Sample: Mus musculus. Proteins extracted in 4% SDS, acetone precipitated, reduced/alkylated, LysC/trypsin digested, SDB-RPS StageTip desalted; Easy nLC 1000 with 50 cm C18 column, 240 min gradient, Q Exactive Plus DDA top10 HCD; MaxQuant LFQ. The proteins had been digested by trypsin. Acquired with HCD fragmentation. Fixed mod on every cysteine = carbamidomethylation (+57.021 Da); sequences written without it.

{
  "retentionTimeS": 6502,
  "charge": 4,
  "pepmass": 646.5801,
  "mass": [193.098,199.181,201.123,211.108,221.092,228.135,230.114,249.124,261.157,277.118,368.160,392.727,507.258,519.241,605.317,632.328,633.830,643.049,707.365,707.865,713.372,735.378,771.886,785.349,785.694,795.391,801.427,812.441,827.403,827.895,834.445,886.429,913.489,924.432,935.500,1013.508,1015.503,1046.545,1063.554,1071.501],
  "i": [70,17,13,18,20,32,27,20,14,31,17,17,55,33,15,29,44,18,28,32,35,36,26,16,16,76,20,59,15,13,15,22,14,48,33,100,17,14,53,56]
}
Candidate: ANSVRNAVTQEFGPVPDTARYYK
Assignment confidence: 0.90
Mods: none
Monoisotopic mass: 2582.2877 Da
Backbone bonds with an ion: 9 of 22
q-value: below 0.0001
Species: Mus musculus
Observed mass: 2582.291 Da
Fragment ions: 507.258 y8^2; 605.317 y10^2; 633.830 y11^2; 707.365 y12^2; 707.865 y12^2 isotope; 713.372 b7; 771.886 y13^2; 801.427 y6; 812.441 b8; 827.403 y14-NH3^2; 913.489 b9; 1013.508 y8
Probable co-eluting peptide: GYFEYIEENK, 2+, precursor 646.30. Ions: 221.092 b2; 261.157 y2; 368.160 b3; 519.241 y4; 632.328 y5; 795.391 y6; 924.432 y7; 1071.501 y8